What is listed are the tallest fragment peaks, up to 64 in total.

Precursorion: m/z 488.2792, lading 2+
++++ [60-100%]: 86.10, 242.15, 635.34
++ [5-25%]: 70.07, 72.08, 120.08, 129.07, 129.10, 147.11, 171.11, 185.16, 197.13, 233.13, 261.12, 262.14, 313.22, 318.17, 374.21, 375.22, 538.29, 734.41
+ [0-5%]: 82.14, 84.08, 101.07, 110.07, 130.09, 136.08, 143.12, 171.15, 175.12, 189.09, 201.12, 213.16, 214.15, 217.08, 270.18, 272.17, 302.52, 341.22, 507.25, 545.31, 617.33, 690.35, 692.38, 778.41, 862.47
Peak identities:
y1 +K	147.11
y2 +D	262.14
y3 +L	375.22
y4 +Y	538.29
y5 +P	635.34
y5++	318.17
y6 +V	734.41
b2 +AG	129.07
b3 +L	242.15
b4 +V	341.22
y1-H2O	129.10
y1-NH3	130.09
y5-H2O	617.33
a2	101.07
a3	214.15
a4	313.22
internal GL-CO	143.12
internal GL	171.11
internal LV-CO	185.16
internal VP	197.13
internal LV	213.16
internal PY-CO	233.13
internal PY	261.12
internal GLV	270.18
internal PYL	374.21
immonium P	70.07
immonium V	72.08
immonium K-NH3	84.08
immonium L/I	86.10
immonium Y	136.08
Best match: AGLVPYLDK
Confidence: 0.99
Runners-up: n/a
Modifications: none | Theoretical neutral mass: 974.5437 Da | Cleavages seen: 7 of 8 | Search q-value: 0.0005 | Protein: Aconitate hydratase A (acnA, Q0RP21) | Residues: 520-528 | Organism: Frankia alni | Precursor neutral mass: 974.544 Da

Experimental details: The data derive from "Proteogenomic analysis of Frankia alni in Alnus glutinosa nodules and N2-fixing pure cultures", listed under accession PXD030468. In terms of species, the sample is from Frankia alni. Sample details: strain: ACN14a. The enzyme used for digestion was trypsin. Acquisition instrument: Q Exactive HF.